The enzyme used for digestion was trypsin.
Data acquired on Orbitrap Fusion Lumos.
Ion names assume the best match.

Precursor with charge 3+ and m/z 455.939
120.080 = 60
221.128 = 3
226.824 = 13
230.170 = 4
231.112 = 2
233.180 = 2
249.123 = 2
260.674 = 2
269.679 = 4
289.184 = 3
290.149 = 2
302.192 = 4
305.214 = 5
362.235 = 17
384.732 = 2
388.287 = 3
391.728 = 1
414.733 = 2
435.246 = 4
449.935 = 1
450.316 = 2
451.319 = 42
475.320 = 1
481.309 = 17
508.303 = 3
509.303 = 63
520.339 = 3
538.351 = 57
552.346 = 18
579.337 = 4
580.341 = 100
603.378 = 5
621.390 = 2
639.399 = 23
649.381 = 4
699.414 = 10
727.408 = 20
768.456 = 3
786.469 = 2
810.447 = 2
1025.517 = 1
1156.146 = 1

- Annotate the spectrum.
  imm(F) at 120.080; int(FT-CO) at 221.128; int(FT-H2O) at 231.112; int(FT) at 249.123; y2-H2O++ at 260.674; y2++ at 269.679; whole tag at 305.214; b1 at 362.235; y4-H2O++ at 384.732; precursor-H2O+++ at 449.935; y1 at 451.319; a2 at 481.309; b2 at 509.303; y2-H2O at 520.339; y2 at 538.351; a3 at 552.346; b3 at 580.341; y3-H2O at 621.390; y3 at 639.399; a4 at 699.414; b4 at 727.408; y4-H2O at 768.456; y4 at 786.469; b5-H2O at 810.447

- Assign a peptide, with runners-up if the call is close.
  {"(+304.21)-GFAFTSK(+304.21)": 0.99}

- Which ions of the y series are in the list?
  y1, y2, y3 and y4.

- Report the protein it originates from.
  NADH-quinone oxidoreductase subunit B (nuoB, Q6MIR4), residues 27 to 33.